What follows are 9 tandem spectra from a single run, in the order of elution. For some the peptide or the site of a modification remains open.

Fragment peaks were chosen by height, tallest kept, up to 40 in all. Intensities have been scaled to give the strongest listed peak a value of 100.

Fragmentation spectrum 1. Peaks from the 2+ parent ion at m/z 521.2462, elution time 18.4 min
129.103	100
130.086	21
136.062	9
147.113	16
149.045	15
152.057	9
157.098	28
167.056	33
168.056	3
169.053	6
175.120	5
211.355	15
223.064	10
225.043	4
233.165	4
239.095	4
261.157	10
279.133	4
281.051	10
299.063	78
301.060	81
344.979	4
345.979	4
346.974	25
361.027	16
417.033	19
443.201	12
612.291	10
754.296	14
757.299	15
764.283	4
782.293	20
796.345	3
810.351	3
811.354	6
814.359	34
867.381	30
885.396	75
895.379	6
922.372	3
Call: GVASDENSLK + a sodium ion in place of a proton (+21.982 Da) (site open) [90%]
Protein: Phosphoglycerate kinase (pgk, Q9L560)
Peaks accounted for: 129.103 = a2 | 130.086 = y1-NH3 | 147.113 = y1 | 157.098 = b2 | 443.201 = y8^2+ | 754.296 = a8 | 764.283 = b8-H2O | 782.293 = b8 | 796.345 = y7-H2O | 814.359 = y7 | 867.381 = y8-H2O | 885.396 = y8 | 895.379 = b9

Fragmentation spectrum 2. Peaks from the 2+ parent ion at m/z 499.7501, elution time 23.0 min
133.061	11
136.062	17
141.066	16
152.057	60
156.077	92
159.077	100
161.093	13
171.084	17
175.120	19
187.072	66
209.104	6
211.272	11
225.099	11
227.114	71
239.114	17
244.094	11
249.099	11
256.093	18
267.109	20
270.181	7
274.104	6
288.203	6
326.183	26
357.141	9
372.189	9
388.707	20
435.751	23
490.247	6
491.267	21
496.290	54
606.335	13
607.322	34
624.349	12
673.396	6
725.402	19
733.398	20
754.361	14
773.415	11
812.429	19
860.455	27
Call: DASTQGLVAH [99%]
Mods: none; Monoisotopic mass: 997.4829 Da; Bond coverage: 7 of 9; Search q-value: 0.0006; Protein: Glucose-6-phosphate isomerase (pgi, Q57F73)
Peaks accounted for: 156.077 = y1 | 159.077 = a2 | 187.072 = b2 | 209.104 = y2-H2O | 227.114 = y2 | 256.093 = b3-H2O | 270.181 = int. GLV | 274.104 = b3 | 326.183 = y3 | 357.141 = b4-H2O | 496.290 = y5 | 607.322 = y6-NH3 | 624.349 = y6 | 725.402 = y7 | 812.429 = y8

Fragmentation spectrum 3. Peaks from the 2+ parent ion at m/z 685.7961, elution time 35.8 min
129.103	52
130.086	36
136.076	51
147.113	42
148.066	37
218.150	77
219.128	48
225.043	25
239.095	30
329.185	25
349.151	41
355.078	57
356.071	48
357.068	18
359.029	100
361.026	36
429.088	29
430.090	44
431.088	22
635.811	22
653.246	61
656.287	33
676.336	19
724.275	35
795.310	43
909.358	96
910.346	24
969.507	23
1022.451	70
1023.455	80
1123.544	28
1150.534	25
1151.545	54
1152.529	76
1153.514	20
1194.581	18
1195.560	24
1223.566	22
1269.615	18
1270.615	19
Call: YGQLNAAPADEAE with a sodium ion in place of a proton (+21.982 Da) (unlocalised) [90%]
Protein: Bacterioferritin (bfr, F8WJU0)
Peaks accounted for: 136.076 = imm(Y) | 349.151 = b3 | 653.246 = y6 | 724.275 = y7 | 795.310 = y8 | 909.358 = y9 | 1022.451 = y10 | 1023.455 = b10

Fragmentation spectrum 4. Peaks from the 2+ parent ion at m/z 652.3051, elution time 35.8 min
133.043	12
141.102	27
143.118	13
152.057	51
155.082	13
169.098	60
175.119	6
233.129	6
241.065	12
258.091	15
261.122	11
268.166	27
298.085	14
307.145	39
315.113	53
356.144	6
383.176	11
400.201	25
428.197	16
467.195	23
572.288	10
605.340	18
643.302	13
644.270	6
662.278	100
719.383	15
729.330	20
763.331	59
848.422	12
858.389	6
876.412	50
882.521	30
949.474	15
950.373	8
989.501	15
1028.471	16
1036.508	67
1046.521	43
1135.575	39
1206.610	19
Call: C[+57.0215]PGILTPEEC[+57.0215]K [99%]
Mods: carbamidomethylation on C1 and carbamidomethylation on C10; Monoisotopic mass: 1302.5948 Da; Bond coverage: 7 of 10; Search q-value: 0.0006; Protein: Succinate--CoA ligase [ADP-forming] subunit alpha (sucD, Q57AX3)
Peaks accounted for: 133.043 = a1 | 155.082 = int. PG | 258.091 = b2 | 268.166 = int. PGI | 307.145 = y2 | 315.113 = b3 | 356.144 = int. PEE | 400.201 = a4 | 428.197 = b4 | 572.288 = y10^2+ | 643.302 = prec-H2O^2+ | 644.270 = y5-H2O | 662.278 = y5 | 763.331 = y6 | 876.412 = y7 | 989.501 = y8 | 1046.521 = y9

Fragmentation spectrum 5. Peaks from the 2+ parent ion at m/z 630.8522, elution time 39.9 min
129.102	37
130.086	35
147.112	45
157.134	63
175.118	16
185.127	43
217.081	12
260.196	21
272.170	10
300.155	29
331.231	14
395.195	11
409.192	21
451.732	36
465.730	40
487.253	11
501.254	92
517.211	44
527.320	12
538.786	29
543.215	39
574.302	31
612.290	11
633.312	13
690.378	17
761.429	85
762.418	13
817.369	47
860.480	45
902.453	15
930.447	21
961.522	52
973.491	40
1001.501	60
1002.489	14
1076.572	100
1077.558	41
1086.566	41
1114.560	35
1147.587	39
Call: no confident match

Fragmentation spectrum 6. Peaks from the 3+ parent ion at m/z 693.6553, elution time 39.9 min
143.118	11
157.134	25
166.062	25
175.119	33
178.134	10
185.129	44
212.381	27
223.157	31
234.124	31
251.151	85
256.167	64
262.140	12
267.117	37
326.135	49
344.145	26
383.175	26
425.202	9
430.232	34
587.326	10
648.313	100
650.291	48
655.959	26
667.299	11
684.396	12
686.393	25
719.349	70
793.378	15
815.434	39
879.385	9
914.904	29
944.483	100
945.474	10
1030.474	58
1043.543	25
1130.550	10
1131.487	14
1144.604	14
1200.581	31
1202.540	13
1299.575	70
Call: LHADETIPAGC[+57.0215]VYEAPADK with a sodium ion in place of a proton (+21.982 Da); the site is not settled [40%]
Peaks accounted for: 223.157 = a2 | 251.151 = b2 | 262.140 = y2 | 430.232 = y4 | 650.291 = y12^2+ | 655.959 = y18^3+ | 667.299 = b6 | 879.385 = y16^2+ | 914.904 = y17^2+ | 1131.487 = y10 | 1299.575 = y12

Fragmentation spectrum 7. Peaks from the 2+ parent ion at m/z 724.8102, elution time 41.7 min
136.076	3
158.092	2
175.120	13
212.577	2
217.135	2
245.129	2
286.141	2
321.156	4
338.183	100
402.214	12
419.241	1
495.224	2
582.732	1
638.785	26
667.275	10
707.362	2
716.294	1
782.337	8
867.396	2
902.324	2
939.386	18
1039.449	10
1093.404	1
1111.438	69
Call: GDIMIDAGNSDYR with a sodium ion in place of a proton (+21.982 Da); the site is not settled [40%]
Peaks accounted for: 136.076 = imm(Y) | 158.092 = y1-NH3 | 175.120 = y1 | 286.141 = b3 | 321.156 = y2-NH3 | 338.183 = y2 | 495.224 = int. IMID[+21.9819] | 638.785 = y11^2+ | 667.275 = b6 | 716.294 = prec-NH3^2+ | 782.337 = y7 | 902.324 = y8-NH3 | 1111.438 = b11

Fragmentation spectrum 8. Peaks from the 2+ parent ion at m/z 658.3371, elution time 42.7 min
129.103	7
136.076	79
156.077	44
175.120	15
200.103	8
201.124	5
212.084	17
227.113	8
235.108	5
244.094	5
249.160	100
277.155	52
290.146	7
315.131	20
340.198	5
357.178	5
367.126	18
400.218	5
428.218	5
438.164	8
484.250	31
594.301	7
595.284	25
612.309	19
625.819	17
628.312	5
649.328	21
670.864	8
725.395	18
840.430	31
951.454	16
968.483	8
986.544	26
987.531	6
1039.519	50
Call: LYAQDIQGSLAH [99%]
Mods: none; Monoisotopic mass: 1314.6568 Da; Bond coverage: 9 of 11; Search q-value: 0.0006; Protein: Argininosuccinate lyase (argH, Q57AS3)
Peaks accounted for: 136.076 = imm(Y) | 156.077 = y1 | 200.103 = int. AQ | 201.124 = int. SL | 227.113 = y2 | 235.108 = int. YA | 244.094 = int. QD | 249.160 = a2 | 277.155 = b2 | 315.131 = int. AQD | 340.198 = y3 | 357.178 = int. QDI | 428.218 = int. AQDI | 484.250 = y5 | 594.301 = y6-H2O | 595.284 = y6-NH3 | 612.309 = y6 | 649.328 = prec-H2O^2+ | 725.395 = y7 | 840.430 = y8 | 951.454 = y9-NH3 | 968.483 = y9 | 1039.519 = y10

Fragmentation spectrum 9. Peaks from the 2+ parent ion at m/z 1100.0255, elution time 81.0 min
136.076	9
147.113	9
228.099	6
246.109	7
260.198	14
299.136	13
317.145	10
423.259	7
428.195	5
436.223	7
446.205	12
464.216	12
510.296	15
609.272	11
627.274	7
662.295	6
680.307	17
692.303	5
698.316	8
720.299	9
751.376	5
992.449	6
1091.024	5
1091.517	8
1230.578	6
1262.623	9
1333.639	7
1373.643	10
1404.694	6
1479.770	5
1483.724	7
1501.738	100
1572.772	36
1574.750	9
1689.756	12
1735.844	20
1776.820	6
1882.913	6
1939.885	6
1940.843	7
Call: TGSAFYAPAASAIQMAESYLK with a sodium ion in place of a proton (+21.982 Da) (unlocalised) [90%]
Protein: Malate dehydrogenase (mdh, Q57AX1)
Peaks accounted for: 136.076 = imm(Y) | 147.113 = y1 | 228.099 = b3-H2O | 246.109 = b3 | 260.198 = y2 | 299.136 = b4-H2O | 317.145 = b4 | 423.259 = y3 | 436.223 = a5 | 446.205 = b5-H2O | 464.216 = b5 | 510.296 = y4 | 609.272 = b6-H2O | 627.274 = b6 | 680.307 = b7-H2O | 698.316 = b7 | 751.376 = y14^2+ | 1091.024 = prec-H2O^2+ | 1091.517 = prec-NH3^2+ | 1262.623 = y11 | 1333.639 = y12 | 1404.694 = y13 | 1483.724 = y14-H2O | 1501.738 = y14 | 1572.772 = y15 | 1689.756 = b17 | 1735.844 = y16 | 1776.820 = b18 | 1882.913 = y17 | 1939.885 = b19

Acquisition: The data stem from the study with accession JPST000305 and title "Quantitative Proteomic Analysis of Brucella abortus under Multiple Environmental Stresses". Derived from Brucella abortus. Conditions of this sample: strain: 104-M; material: cells. The peptides come from proteins digested with trypsin. Data acquired on Q Exactive.